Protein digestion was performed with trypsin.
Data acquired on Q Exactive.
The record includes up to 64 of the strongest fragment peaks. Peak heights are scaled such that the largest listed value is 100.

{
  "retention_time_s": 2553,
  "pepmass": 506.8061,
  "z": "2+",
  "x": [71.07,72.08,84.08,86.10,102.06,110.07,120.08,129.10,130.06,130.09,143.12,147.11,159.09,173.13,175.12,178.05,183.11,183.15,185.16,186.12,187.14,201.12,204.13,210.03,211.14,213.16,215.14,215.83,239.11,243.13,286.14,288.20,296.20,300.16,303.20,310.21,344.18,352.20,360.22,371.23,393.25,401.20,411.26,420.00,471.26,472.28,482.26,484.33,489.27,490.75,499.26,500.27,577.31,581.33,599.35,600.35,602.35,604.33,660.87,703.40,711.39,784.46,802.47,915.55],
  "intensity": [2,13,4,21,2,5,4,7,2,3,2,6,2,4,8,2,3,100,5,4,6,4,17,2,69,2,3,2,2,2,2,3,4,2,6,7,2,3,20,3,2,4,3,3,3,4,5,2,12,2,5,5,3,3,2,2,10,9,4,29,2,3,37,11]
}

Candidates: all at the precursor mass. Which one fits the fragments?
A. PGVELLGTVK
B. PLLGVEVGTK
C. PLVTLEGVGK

Chosen: C (PLVTLEGVGK). Series b and y, matched ions: 2 for A, 4 for B and 12 for C.

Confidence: 0.99
Annotated peaks: immonium V (72.08), immonium K-17 (84.08), immonium L/I (86.10), immonium E (102.06), y1-18 (129.10), y1-17 (130.09), y1 (147.11), int VT-28 (173.13), int VT-18 (183.11), a2 (183.15), int LV-28 (185.16), y2-18 (186.12), int TL-28 (187.14), int VT (201.12), y2 (204.13), b2 (211.14), int LV (213.16), int TL (215.14), int LE (243.13), int EGV (286.14), int LEG (300.16), y3 (303.20), b3 (310.21), int TLE (344.18), y4 (360.22), b4-18 (393.25), int TLEG (401.20), b4 (411.26), y5-18 (471.26), y5 (489.27), y6 (602.35), y7 (703.40), y8-18 (784.46), y8 (802.47), y9 (915.55)